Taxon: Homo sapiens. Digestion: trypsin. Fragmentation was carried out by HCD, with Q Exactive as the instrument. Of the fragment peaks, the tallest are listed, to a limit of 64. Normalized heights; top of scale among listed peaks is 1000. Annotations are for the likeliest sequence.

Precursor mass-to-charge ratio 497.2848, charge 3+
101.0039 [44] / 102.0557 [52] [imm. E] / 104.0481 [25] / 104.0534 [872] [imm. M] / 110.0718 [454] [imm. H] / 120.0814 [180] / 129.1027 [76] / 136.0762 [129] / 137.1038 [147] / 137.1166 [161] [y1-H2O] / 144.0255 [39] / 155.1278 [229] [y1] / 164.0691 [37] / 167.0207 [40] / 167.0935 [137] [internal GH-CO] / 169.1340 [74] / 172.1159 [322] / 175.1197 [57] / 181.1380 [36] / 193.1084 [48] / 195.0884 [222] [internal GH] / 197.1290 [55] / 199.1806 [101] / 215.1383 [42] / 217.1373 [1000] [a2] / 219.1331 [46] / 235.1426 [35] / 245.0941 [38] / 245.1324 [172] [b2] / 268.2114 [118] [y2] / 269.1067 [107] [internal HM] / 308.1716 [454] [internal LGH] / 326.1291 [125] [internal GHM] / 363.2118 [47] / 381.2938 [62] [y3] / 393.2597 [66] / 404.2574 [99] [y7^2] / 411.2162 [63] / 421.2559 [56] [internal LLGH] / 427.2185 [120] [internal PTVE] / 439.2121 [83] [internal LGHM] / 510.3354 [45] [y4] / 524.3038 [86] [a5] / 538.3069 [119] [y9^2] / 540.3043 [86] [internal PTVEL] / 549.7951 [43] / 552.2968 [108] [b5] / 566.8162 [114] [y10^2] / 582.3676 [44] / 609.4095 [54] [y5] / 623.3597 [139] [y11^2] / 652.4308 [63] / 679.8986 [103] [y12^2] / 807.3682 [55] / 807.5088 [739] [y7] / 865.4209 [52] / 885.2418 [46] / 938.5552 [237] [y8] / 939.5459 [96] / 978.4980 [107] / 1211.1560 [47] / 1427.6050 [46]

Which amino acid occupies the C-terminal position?
Lysine (K)

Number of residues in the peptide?
Number of residues: 13.

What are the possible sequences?
MLLGHMPTVELLK(+8)
Estimated probability: 0.99

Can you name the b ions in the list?
b2 and b5.

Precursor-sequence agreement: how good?
With a calculated m/z of 497.2835, the error comes to +2.5 ppm.